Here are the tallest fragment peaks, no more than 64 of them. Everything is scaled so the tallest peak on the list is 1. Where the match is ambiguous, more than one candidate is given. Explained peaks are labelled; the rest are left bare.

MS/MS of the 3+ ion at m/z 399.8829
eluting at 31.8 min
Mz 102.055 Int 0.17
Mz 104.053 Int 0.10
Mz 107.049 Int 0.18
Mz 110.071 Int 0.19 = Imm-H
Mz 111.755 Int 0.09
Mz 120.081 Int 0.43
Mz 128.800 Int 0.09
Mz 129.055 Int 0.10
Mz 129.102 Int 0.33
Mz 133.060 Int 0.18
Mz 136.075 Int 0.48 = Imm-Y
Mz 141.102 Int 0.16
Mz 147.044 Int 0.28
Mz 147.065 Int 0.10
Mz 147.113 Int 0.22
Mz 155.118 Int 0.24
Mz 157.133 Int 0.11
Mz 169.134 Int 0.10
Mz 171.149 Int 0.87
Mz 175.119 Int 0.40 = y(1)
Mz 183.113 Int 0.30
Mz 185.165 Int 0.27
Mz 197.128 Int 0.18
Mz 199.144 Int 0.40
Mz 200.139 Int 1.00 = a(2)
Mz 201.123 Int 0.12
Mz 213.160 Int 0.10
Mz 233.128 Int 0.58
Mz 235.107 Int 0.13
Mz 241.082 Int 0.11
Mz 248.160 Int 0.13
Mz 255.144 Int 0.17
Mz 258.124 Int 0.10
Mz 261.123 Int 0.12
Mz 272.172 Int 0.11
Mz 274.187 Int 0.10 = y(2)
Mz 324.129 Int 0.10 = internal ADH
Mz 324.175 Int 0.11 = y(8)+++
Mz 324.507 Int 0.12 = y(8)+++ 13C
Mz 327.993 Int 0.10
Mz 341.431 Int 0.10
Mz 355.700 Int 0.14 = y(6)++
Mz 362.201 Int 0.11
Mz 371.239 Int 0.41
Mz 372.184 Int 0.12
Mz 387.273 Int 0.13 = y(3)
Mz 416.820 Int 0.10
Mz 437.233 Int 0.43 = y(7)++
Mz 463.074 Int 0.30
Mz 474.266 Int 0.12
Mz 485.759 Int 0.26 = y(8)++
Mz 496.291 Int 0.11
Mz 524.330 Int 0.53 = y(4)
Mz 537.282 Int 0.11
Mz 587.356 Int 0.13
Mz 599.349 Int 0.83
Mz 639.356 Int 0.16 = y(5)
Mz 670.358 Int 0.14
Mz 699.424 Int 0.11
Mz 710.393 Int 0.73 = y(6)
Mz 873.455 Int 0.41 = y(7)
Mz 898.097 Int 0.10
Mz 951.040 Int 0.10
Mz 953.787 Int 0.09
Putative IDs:
1. NLPYADHLVR (confidence 99%)
Modifications: none | Monoisotopic mass: 1196.6302 Da | Precursor mass error: -2.8 ppm | Share of listed intensity explained: 35% | Backbone bonds with an ion: 8 of 9 | From protein: Conserved protein (Rv3091, I6YB49) | Position in protein: 466-475 | Neutral mass: 1196.627 Da | Order not shown by the fragments: N1-L2

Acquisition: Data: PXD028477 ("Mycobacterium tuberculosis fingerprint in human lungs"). The study covers Homo sapiens and Mycobacterium tuberculosis H37Rv. The digestion used trypsin. Spectra from Q Exactive HF-X.